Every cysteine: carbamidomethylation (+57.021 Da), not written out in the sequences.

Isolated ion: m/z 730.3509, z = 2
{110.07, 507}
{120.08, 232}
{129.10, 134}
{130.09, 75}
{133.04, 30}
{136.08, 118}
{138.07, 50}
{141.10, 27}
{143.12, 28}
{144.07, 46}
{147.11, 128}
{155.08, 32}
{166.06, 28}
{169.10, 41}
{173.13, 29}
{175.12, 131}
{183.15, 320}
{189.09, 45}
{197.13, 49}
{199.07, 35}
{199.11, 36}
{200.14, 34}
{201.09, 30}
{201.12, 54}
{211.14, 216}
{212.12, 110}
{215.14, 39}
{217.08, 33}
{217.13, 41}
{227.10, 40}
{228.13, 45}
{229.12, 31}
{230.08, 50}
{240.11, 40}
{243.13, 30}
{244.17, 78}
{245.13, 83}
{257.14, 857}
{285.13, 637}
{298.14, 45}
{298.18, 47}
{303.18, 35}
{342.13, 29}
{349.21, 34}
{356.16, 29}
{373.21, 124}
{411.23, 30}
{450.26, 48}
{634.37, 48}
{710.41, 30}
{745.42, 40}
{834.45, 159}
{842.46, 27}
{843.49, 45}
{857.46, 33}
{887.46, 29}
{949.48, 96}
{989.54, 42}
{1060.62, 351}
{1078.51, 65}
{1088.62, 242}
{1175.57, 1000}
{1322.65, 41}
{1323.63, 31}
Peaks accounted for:
imm(H): 110.07
imm(F): 120.08
y1: 175.12
internal PE-CO: 199.11
internal AE: 201.09
internal FP-CO: 217.13
internal PE: 227.10
internal FP: 245.13
a2: 257.14
b2: 285.13
internal PED: 342.13
y6-H2O^2+: 373.21
y5: 634.37
y7: 834.45
y8: 949.48
y9: 1078.51
y10: 1175.57
y11: 1322.65
Peptide: HFPEDAEQLFAR
Estimated probability: 0.99
Runners-up: none
Modifications: none | Precursor error: -1.3 ppm | Explained intensity: 57% | Bond coverage: 7 of 11 | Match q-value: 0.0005

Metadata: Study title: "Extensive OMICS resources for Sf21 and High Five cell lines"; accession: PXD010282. The study covers Spodoptera frugiperda and Trichoplusia ni. Recorded for this sample: strain: Sf21; material: cells; extract: tryptic peptides, high pH reversed-phase prefractionated; method: MaxQuant Andromeda peak list, HCD FTMS. Protease used: trypsin. The software merged each recognised isotope cluster into one peak at charge 1.